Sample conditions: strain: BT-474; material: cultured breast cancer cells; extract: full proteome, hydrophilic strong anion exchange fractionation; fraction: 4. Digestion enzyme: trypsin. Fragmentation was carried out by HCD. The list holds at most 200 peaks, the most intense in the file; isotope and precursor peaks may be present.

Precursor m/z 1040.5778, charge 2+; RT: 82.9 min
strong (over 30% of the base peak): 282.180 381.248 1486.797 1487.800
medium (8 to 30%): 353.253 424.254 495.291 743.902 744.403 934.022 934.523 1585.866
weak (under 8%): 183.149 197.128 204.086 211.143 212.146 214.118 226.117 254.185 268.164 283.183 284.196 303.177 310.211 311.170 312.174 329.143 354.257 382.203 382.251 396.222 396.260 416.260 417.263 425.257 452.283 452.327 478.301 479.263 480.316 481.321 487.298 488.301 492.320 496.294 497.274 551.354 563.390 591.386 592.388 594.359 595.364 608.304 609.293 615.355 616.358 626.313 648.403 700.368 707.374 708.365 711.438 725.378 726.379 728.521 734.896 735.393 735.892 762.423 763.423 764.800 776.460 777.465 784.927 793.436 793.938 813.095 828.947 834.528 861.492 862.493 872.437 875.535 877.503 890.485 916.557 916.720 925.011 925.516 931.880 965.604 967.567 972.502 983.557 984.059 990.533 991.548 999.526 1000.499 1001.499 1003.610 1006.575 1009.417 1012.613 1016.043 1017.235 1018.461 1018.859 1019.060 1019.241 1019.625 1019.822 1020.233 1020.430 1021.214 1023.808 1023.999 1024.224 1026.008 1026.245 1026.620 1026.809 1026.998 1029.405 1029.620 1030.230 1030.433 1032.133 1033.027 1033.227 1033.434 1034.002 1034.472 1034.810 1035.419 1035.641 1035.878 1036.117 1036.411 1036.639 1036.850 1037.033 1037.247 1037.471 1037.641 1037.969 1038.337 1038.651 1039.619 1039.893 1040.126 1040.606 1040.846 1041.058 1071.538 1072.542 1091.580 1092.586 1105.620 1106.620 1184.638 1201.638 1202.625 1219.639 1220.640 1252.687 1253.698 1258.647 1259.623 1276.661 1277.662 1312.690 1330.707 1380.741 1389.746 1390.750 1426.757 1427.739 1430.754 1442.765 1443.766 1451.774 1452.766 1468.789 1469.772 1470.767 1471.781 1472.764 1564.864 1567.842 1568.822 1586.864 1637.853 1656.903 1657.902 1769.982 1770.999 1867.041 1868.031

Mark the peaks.
303.177 y2+ +QR | 416.260 y3+ +L | 487.298 y4+ +A | 615.355 y5+ +Q | 762.423 y6+ +F | 861.492 y7+ +V | 990.533 y8+ +E | 1091.580 y9+ +T | 1219.639 y10+ +Q | 1276.661 y11+ +G | 1389.746 y12+ +L | 1486.797 y13+ +P | 743.902 y13++ | 1585.866 y14+ +V | 793.436 y14++ | 1656.903 y15+ +A | 828.947 y15++ | 1769.982 y16+ +L | 1867.041 y17+ +P | 934.022 y17++ | 983.557 y18++ +V | 214.118 b2+ +[Carbamyl]-AV | 311.170 b3+ +P | 424.254 b4+ +L | 495.291 b5+ +A | 594.359 b6+ +V | 1258.647 y11-H2O+ | 1259.623 y11-NH3+ | 1468.789 y13-H2O+ | 1469.772 y13-NH3+ | 734.896 y13-H2O++ | 735.393 y13-NH3++ | 1567.842 y14-H2O+ | 784.927 y14-NH3++ | 925.011 y17-H2O++ | 925.516 y17-NH3++ | 396.260 a4+ | 183.149 int. PL-CO | 197.128 int. VP | 211.143 int. PL | 268.164 int. AVP | 282.180 int. PLA | 284.196 int. LAV | 310.211 int. VPL | 381.248 int. VPLA | 396.222 int. PLGQ | 478.301 int. PLAVP | 497.274 int. PLGQT | 591.386 int. PLAVPL | 626.313 int. PLGQTE | 212.146 int. PL iso1 | 283.183 int. PLA iso1 | 312.174 b3+ iso1 | 382.251 int. VPLA iso1 | 417.263 y3+ iso1 | 425.257 b4+ iso1 | 488.301 y4+ iso1 | 496.294 b5+ iso1 | 592.388 int. PLAVPL iso1 | 595.364 b6+ iso1 | 616.358 y5+ iso1 | 735.892 y13-NH3++ iso1 | 744.403 y13++ iso1 | 763.423 y6+ iso1 | 793.938 y14++ iso1 | 862.493 y7+ iso1 | 934.523 y17++ iso1 | 984.059 y18++ iso1 | 1092.586 y9+ iso1 | 1220.640 y10+ iso1 | 1277.662 y11+ iso1 | 1390.750 y12+ iso1 | 1470.767 y13-NH3+ iso1 | 1471.781 y13-NH3+ iso2 | 1487.800 y13+ iso1 | 1586.864 y14+ iso1 | 1657.902 y15+ iso1 | 1770.999 y16+ iso1 | 1868.031 y17+ iso1

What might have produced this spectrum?
[Carbamyl]-AVPLAVPLGQTEVFQALQR
Confidence: near certain